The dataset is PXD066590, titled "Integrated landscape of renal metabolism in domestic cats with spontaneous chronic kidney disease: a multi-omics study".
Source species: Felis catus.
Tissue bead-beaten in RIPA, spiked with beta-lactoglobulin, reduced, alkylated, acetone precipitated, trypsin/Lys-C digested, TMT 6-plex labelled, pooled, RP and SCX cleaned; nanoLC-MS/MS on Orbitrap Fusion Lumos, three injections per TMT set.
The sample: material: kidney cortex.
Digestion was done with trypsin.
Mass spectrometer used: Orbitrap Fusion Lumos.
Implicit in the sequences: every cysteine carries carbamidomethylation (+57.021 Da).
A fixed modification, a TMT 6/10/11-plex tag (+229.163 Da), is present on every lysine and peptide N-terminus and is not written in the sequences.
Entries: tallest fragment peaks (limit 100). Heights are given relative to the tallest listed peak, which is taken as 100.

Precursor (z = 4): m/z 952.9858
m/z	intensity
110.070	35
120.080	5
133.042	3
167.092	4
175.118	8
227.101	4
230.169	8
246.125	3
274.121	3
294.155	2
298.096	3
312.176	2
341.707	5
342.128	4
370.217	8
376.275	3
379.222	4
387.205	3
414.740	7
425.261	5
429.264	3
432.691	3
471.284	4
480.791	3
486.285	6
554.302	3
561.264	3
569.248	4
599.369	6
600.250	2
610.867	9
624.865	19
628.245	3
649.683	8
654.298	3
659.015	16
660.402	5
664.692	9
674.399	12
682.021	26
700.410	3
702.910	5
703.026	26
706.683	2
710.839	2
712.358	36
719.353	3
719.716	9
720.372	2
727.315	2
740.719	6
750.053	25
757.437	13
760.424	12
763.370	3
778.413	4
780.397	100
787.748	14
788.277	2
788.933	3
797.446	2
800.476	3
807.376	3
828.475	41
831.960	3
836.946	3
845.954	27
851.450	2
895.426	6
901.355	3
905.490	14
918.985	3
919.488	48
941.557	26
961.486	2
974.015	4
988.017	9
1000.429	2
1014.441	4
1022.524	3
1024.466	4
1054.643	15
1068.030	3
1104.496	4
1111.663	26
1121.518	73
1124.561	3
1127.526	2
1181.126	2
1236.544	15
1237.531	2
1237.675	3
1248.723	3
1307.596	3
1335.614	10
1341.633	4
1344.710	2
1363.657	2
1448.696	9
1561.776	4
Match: AQGLTGAILGHVGDGNFHCLLLVDPEDPEELHR
Match probability: 0.99
Alternatives: -
Modifications: only the fixed ones
Bond coverage: 30 of 32
Protein match: D-lactate dehydrogenase (cytochrome) (LDHD, A0ABI7W2B1)
Residues: 524-556
Taxon: Felis catus
Fragment assignments: [(110.07, "imm. H"), (120.08, "imm. F"), (133.04, "imm. C(cam)"), (175.12, "y1"), (227.10, "int. PE"), (230.17, "cleaved tag"), (246.13, "int. CL-CO"), (274.12, "int. CL"), (294.16, "int. GHV"), (298.10, "int. HC"), (312.18, "y2"), (342.13, "int. DPE"), (387.21, "int. CLL"), (425.26, "y3"), (429.26, "b2"), (486.29, "b3"), (554.30, "y4"), (561.26, "y9++"), (599.37, "b4"), (624.87, "b11++"), (659.02, "b18+++"), (674.40, "b12++"), (700.41, "b5"), (702.91, "b13++"), (712.36, "b19+++"), (750.05, "b20+++"), (757.44, "b6"), (760.42, "b14++"), (763.37, "y6-NH3"), (780.40, "y6"), (787.75, "b21+++"), (788.93, "b15++"), (800.48, "a7"), (828.48, "b7"), (836.95, "b16-H2O++"), (845.95, "b16++"), (895.43, "y7"), (919.49, "b17++"), (941.56, "b8"), (988.02, "b18++"), (1024.47, "y8"), (1054.64, "b9"), (1068.03, "b19++"), (1104.50, "y9-NH3"), (1111.66, "b10"), (1121.52, "y9"), (1181.13, "b21++"), (1236.54, "y10"), (1248.72, "b11"), (1335.61, "y11"), (1344.71, "b24++"), (1448.70, "y12"), (1561.78, "y13")]